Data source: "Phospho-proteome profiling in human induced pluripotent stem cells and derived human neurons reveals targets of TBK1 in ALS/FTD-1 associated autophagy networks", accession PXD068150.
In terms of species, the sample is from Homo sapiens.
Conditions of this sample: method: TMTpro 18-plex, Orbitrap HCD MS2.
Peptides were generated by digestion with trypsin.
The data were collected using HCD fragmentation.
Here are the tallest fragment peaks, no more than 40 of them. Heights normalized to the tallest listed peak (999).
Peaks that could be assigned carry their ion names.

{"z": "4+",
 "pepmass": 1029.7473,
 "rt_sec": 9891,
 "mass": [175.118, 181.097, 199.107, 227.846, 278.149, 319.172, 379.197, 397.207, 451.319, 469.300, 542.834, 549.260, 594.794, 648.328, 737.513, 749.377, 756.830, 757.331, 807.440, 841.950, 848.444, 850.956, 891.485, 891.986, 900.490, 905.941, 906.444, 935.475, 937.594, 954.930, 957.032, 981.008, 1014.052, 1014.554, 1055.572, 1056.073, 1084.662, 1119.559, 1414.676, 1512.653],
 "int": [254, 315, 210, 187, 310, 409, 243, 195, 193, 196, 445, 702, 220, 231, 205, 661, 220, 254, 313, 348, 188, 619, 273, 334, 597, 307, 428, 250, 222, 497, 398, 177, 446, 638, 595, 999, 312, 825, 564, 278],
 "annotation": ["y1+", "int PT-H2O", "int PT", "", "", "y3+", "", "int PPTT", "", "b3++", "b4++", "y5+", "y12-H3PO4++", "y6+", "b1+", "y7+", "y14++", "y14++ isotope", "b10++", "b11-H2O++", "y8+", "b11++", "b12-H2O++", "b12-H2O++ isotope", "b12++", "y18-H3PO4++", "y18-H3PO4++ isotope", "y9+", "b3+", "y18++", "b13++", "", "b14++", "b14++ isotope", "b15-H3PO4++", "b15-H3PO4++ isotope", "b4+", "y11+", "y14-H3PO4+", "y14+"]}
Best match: [TMTpro]-K[TMTpro]AEFPSSGSNSVLNT[Phospho]PPTTPES[Phospho]PSSVTVTEGSR (95%)
Modified residues: a TMTpro tag on the N-terminus, a TMTpro tag on K1, phosphorylation on T15 and phosphorylation on S22 | Formula: C157[13C]14H279N41[15N]4O67P2 | Matched intensity: 93% | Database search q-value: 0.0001 | Taxon: Homo sapiens